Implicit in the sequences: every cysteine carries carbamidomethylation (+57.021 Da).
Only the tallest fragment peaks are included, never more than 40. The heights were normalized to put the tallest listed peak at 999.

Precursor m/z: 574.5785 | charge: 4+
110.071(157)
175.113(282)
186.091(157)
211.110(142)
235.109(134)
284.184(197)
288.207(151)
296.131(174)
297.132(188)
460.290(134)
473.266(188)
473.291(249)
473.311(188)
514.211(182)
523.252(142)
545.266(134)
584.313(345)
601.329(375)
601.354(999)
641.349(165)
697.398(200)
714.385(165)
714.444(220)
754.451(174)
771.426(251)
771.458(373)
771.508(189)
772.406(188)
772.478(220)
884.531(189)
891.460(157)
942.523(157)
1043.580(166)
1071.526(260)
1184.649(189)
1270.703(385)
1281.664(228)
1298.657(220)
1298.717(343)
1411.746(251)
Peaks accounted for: 601.354 -> y5, 771.458 -> y7, 584.313 -> y5-NH3, 1411.746 -> b13, 473.291 -> y4, 1281.664 -> b12-NH3, 714.444 -> y6, 697.398 -> y6-NH3, 884.531 -> y8, 288.207 -> y2, 211.110 -> b2-NH3, 545.266 -> b5
Top hit: LNTDTLARVNAELIGLQANIR, strong, 90%
PTMs: none; Theoretical neutral mass: 2294.2706 Da; Precursor error: +6.2 ppm; Share of listed intensity explained: 38%; Bonds covered: 7 of 20; Measured neutral mass: 2294.285 Da; Order not fixed by the main ion series: L1-T5, L6-L13, A18-N19, I20-R21

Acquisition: The analysed material came from Bacillus thuringiensis. Experimental condition: strain: CT-43. Digestion protease: trypsin.